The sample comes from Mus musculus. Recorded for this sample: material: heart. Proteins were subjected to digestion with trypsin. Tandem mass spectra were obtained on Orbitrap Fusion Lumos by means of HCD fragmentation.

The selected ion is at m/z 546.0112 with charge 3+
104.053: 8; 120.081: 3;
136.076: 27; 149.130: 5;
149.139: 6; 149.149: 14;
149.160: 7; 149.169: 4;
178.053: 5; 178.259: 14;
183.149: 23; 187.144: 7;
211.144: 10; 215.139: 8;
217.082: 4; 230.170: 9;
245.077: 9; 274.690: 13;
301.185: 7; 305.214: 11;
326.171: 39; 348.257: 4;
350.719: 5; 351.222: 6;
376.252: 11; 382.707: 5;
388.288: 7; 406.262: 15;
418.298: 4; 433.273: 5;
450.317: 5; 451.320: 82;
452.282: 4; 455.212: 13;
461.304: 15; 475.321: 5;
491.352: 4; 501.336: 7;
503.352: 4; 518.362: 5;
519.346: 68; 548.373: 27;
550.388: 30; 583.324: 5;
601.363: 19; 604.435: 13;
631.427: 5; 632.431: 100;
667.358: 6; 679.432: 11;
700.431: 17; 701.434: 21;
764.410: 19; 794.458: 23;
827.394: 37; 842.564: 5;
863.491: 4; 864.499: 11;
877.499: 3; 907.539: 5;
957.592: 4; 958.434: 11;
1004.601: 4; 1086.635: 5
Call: (tmtpro)-TLIPLDEVK(tmtpro) 99%
Chemical formula: C63[13C]14H132N12[15N]4O21
Calculated monoisotopic mass: 1635.0104 Da
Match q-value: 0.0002
Organism: Mus musculus
Measured neutral mass: 1635.012 Da
Order not fixed by the main ion series: none
Fragment annotation:
* 451.320 = y(1)
* 550.388 = y(2)
* 679.432 = y(3)
* 794.458 = y(4)
* 907.539 = y(5)
* 1004.601 = y(6)
* 406.262 = b(1)
* 519.346 = b(2)
* 632.431 = b(3)
* 842.564 = b(5)
* 957.592 = b(6)
* 1086.635 = b(7)
* 501.336 = b(2)-H2O
* 491.352 = a(2)
* 604.435 = a(3)
* 183.149 = internal IP-CO
* 211.144 = internal IP
* 217.082 = internal DE-CO
* 245.077 = internal DE
* 326.171 = internal PLD
* 455.212 = internal PLDE
* 305.214 = tag ion